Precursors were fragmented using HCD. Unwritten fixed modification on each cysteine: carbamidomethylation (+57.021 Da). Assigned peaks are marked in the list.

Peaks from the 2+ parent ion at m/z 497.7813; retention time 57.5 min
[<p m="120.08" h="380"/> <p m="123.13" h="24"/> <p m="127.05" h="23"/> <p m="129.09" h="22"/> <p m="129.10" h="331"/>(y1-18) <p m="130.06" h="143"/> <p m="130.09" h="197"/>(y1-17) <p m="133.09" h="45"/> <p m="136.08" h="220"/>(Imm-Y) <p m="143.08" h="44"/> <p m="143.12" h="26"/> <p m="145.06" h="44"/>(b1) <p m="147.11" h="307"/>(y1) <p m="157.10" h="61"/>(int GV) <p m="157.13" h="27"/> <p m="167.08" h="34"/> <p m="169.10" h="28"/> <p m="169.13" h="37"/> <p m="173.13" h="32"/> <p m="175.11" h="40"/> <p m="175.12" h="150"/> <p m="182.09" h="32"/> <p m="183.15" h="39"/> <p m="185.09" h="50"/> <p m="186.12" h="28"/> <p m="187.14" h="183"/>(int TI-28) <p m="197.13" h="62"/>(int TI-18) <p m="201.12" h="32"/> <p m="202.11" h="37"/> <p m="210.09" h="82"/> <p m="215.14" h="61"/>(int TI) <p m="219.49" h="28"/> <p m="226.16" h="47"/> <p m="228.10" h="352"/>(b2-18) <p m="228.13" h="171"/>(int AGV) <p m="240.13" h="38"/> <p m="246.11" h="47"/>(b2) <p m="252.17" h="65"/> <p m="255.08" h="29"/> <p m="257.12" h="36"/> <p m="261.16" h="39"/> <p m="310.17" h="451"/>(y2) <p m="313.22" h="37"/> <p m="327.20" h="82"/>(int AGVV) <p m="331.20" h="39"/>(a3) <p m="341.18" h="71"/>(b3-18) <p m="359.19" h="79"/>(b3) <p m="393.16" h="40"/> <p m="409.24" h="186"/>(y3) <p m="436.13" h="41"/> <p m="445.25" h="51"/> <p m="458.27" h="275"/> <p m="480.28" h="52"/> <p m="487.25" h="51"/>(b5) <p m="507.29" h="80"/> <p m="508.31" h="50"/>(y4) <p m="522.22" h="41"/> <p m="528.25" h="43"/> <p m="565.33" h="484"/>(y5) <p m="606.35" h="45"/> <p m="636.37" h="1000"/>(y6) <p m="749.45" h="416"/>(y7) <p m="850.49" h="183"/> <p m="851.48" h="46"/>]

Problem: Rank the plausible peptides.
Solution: {"[+43.0058]-TTIAGVVYK": 0.99}

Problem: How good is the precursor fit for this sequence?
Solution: Theory gives m/z 497.7820; the error is then -1.5 ppm.

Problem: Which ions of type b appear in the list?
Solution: b1, b2, b3 and b5.

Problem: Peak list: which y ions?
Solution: y1, y2, y3, y4, y5, y6 and y7.

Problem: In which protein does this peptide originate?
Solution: Proteasome subunit beta type-7 (PSMB7, Q99436), residues 44 to 52.